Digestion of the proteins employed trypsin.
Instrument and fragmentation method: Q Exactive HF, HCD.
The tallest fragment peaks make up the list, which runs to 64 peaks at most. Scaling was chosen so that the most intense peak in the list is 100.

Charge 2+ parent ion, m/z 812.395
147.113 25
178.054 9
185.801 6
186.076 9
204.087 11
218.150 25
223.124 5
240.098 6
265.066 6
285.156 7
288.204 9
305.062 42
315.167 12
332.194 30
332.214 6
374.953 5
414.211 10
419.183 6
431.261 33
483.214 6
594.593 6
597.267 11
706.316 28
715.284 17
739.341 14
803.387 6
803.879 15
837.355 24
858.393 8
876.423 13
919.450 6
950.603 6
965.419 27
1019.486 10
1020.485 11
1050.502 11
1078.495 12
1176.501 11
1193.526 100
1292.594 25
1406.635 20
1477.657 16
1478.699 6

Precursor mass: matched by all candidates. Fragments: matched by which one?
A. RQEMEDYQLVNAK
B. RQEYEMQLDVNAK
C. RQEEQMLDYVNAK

B fits best.

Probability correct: 99%
Annotated peaks: y(1) +K = 147.113, y(2) +A = 218.150, y(3) +N = 332.194, y(4) +V = 431.261, b(3) +RQE = 414.211, b(5) +YE = 706.316, b(6) +M = 837.355, b(6)++ = 419.183, b(7) +Q = 965.419, b(7)++ = 483.214, b(8) +L = 1078.495, b(9) +D = 1193.526, b(9)++ = 597.267, b(10) +V = 1292.594, b(11) +N = 1406.635, b(12) +A = 1477.657, b(12)++ = 739.341, y(3)-NH3 = 315.167, b(9)-NH3 = 1176.501, a(8) = 1050.502, precursor-H2O++ = 803.387, precursor-NH3++ = 803.879, int VNA = 285.156